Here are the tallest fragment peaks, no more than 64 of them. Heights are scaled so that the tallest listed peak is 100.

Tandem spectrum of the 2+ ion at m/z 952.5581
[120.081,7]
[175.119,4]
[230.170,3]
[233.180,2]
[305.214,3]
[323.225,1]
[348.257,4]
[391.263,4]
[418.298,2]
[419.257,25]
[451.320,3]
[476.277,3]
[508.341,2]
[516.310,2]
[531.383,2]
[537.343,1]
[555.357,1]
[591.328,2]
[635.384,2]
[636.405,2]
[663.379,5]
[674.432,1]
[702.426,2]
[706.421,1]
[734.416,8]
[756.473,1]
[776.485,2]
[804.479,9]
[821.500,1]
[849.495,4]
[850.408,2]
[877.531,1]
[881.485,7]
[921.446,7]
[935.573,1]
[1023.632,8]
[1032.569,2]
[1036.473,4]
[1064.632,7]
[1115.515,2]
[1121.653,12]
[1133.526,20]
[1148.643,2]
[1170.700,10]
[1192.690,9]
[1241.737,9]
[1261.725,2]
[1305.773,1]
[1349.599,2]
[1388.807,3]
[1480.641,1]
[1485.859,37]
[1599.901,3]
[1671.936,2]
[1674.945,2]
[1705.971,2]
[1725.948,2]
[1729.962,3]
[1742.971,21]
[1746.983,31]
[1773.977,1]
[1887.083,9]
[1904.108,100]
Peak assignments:
mz,ion
120.081,immonium F
175.119,y1
305.214,cleaved tag
391.263,a1
419.257,b1
516.310,b2
537.343,internal PVLLN
635.384,a3
636.405,internal PVLLNV
663.379,b3
706.421,a4
734.416,b4
756.473,y7
881.485,b5
935.573,y9-17
1023.632,y10
1148.643,b8
1170.700,y11
1241.737,y12
1261.725,b9
1388.807,y13
1485.859,y14
1904.108,precursor
Suggested sequence: [TMTpro]-NPFAFAPVLLNVAAR
Probability: 0.99
Mods: a TMTpro tag on the N-terminus
Theoretical neutral mass: 1903.1004 Da
Intensity explained: 56%
Cleavages seen: 8 of 14
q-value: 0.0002
From protein: Afamin (Afm, P36953)
Organism: Rattus norvegicus
Precursor neutral mass: 1903.102 Da

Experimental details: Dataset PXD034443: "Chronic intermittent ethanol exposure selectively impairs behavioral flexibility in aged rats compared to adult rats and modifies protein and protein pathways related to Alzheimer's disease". The sample originates from Rattus norvegicus. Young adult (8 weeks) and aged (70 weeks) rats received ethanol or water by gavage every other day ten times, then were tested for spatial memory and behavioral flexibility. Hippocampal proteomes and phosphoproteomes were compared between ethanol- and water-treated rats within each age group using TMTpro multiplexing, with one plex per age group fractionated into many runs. Sample details: material: hippocampus; time: aged (70 weeks old at start); tmt mix: ethanol gavage and water gavage rats; fraction: 6. The peptides come from proteins digested with trypsin. Spectra from Q Exactive HF.